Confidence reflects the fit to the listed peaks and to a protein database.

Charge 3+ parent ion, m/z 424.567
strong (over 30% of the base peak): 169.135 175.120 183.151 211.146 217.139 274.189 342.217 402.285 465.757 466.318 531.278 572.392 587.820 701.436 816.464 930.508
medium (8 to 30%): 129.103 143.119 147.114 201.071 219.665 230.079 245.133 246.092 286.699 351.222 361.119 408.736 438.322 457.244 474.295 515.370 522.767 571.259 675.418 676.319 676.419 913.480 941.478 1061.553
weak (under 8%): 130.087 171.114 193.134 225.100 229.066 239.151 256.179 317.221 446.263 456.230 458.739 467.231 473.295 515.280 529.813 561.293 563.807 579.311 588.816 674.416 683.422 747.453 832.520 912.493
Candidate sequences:
1. PLMNDEGLKVR (confidence 0.99)
Modifications: none
Backbone bonds with an ion: 10 of 10
Organism: Homo sapiens
Annotation: y1 175.120, y2 274.189, y3 402.285, y4 515.370, y5 572.392, y5++ 286.699, y6 701.436, y6++ 351.222, y7 816.464, y7++ 408.736, y8 930.508, y8++ 465.757, y9 1061.553, y9++ 531.278, y10++ 587.820, b2 211.146, b4 456.230, b5 571.259, y2-H2O 256.179, y6-H2O 683.422, y6-H2O++ 342.217, y8-H2O 912.493, y8-NH3 913.480, y8-NH3++ 457.244, y9-NH3++ 522.767, y10-NH3++ 579.311, b2-H2O 193.134, a2 183.151, int. GL-CO 143.119, int. GL 171.114, int. LM-CO 217.139, int. ND 230.079, int. LM 245.133, int. MN 246.092, int. MND 361.119

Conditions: In terms of species, the sample is from Homo sapiens. Protease used: trypsin. Fragment ions were generated by HCD.